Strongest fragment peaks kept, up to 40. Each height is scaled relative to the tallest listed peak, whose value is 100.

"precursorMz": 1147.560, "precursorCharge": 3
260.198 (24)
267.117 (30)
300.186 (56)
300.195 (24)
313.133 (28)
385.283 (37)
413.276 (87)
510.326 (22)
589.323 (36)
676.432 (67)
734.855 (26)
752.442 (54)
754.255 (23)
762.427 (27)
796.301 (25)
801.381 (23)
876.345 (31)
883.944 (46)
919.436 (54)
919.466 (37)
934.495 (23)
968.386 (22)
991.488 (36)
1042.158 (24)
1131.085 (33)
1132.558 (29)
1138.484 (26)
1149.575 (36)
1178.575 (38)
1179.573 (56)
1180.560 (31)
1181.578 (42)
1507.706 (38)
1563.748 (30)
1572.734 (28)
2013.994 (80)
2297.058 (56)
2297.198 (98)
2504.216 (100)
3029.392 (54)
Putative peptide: SIVIPLEEQINGVENMTYMTSTATNDGNASIK [probable]
Formula: C145H238N38O54S2
Matched intensity: 35%
Bond coverage: 8 of 31
Protein: Multidrug transporter AcrB (BKM63_20015, A0A1J7BNS7)
Species: Flavobacterium johnsoniae
Observed mass: 3439.658 Da
Interpreted peaks: y2 (260.198), y6 (589.323), y9 (919.436), y12 (1178.575), b3 (300.195), b4 (413.276), b5 (510.326), b7 (752.442), y8-NH3 (801.381), b18-NH3 (2013.994), b23-H2O (2504.216), a4 (385.283)

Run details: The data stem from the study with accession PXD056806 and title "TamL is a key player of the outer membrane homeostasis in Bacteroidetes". The analysed material came from Flavobacterium johnsoniae. Conditions of this sample: medium: CYE medium. Digestion protease: trypsin. Source instrument: timsTOF Pro.